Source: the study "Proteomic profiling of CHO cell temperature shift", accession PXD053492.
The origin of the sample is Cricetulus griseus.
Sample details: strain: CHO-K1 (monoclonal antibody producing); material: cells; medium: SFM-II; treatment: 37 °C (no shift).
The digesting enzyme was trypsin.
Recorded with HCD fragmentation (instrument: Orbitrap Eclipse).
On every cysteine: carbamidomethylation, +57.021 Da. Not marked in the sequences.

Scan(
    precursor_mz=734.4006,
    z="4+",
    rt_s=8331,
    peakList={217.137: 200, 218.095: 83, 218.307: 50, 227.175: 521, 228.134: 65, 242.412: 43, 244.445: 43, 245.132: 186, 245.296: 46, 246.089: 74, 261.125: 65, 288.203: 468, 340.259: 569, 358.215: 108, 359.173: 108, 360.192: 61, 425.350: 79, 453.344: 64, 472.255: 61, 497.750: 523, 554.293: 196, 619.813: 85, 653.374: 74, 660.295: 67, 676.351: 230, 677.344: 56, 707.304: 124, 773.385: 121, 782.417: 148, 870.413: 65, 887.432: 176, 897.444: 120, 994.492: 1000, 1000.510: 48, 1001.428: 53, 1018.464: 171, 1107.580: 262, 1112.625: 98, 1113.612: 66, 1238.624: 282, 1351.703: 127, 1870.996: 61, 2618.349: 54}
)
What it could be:
#1 ILLLPYVGNELNMIIMLPDEHIDLR (prob. 99%)
Mods: none; Calculated monoisotopic mass: 2933.5759 Da; Explained intensity: 85%; Backbone bonds with an ion: 12 of 24; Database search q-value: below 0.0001; From protein: Serpin B6 (LOC100760352, A0A8C2M7B0); Protein positions: 241-265; Order taken from the database: P5-E10, L11-I14, H21-D23, L24-R25
Peak annotations:
ion	m/z
internal MI-CO	217.137
internal NM-CO	218.095
b2	227.175
internal LN	228.134
internal MI	245.132
internal NM	246.089
internal PY	261.125
y2	288.203
b3	340.259
internal MII	358.215
internal LNM	359.173
internal PYV	360.192
a4	425.350
b4	453.344
internal LNMI	472.255
y8 2+	497.750
y9 2+	554.293
y10 2+	619.813
y5	653.374
internal PYVGNE	660.295
y11 2+	676.351
internal PDEHID	707.304
y6	782.417
y7	897.444
y8	994.492
y9	1107.580
b10	1112.625
y10	1238.624
y11	1351.703